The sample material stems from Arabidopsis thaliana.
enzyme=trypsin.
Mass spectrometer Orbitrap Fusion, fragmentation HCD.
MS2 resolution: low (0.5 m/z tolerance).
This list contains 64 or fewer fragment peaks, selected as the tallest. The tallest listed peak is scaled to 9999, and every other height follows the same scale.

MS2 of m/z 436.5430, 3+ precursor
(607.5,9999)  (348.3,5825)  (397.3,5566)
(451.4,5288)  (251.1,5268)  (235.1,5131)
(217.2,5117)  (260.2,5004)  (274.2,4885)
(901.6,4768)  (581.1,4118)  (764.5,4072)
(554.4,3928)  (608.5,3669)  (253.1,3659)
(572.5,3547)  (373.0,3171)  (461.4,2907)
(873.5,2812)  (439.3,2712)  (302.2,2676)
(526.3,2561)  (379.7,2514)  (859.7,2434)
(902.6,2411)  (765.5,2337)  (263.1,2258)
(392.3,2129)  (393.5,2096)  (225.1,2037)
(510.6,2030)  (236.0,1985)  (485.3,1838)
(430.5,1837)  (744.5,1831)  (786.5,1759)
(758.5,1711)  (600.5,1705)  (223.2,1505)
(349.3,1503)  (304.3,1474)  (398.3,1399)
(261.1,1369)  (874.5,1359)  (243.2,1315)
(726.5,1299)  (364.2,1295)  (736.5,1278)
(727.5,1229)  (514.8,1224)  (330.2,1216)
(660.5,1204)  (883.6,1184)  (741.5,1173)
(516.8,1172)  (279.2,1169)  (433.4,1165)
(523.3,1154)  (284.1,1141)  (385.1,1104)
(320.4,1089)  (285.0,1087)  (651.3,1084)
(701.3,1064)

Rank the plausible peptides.
FDWDHPLHLQ, probability 99%

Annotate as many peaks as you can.
ion	m/z
y2	260.2
y3	397.3
y4	510.6
y5	607.5
y5²⁺	304.3
y6	744.5
y6²⁺	373.0
y7	859.7
y7²⁺	430.5
y8²⁺	523.3
y9²⁺	581.1
b2	263.1
b5	701.3
a2	235.1
y3 iso1	398.3
y5 iso1	608.5

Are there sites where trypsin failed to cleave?
None were missed.